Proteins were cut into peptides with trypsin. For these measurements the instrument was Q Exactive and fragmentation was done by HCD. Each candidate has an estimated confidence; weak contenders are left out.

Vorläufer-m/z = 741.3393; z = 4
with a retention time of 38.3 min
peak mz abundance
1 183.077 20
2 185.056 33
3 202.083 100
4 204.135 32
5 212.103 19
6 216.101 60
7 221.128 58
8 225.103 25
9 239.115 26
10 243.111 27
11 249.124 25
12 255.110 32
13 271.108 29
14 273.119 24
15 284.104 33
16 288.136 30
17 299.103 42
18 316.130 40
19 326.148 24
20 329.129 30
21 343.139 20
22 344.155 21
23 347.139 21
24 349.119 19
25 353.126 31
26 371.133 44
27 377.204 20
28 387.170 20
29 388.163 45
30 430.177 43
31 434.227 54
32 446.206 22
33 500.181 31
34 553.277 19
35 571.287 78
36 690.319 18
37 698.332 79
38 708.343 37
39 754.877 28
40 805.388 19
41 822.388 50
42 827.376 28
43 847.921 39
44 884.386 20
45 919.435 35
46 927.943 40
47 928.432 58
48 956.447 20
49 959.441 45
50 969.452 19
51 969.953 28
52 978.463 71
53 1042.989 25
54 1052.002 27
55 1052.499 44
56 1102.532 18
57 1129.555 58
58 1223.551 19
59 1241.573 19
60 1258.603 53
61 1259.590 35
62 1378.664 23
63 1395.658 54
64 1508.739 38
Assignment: SNWEAGNTFTC[+57.0215]SVLHEGLHNHHTEK[+57.0215]
Confidence: fair
Other contenders: SNWEAGNTFTC[+57.0215]SVLHEGLHNHH[+57.0215]TEK, speculative
The doubt is over which residue is modified.
Observed mass: 2961.328 Da
Labelled peaks (top candidate):
b2-17: 185.06
b2: 202.08
y1: 204.14
NT internal: 216.10
TF-28 internal: 221.13
HT internal: 239.12
AGN internal: 243.11
TF internal: 249.12
GNT-18 internal: 255.11
GNT internal: 273.12
WE-28 internal: 288.14
WE internal: 316.13
C[+57.0215]SV-18 internal: 329.13
C[+57.0215]SV internal: 347.14
TC[+57.0215]S internal: 349.12
b3-17: 371.13
WEA internal: 387.17
b3: 388.16
NWE internal: 430.18
y3: 434.23
b4-17: 500.18
y4-18: 553.28
y4: 571.29
y11^2: 698.33
y5: 708.34
y12^2: 754.88
y6: 822.39
y14^2: 847.92
y15-17^2: 919.44
y15^2: 927.94
y7: 959.44
y16-18^2: 969.45
y16-17^2: 969.95
y16^2: 978.46
y17-18^2: 1042.99
y17^2: 1052.00
y17^2 M+1: 1052.50
y18^2: 1102.53
y9: 1129.56
y10-17: 1241.57
y10: 1258.60
y11: 1395.66
y12: 1508.74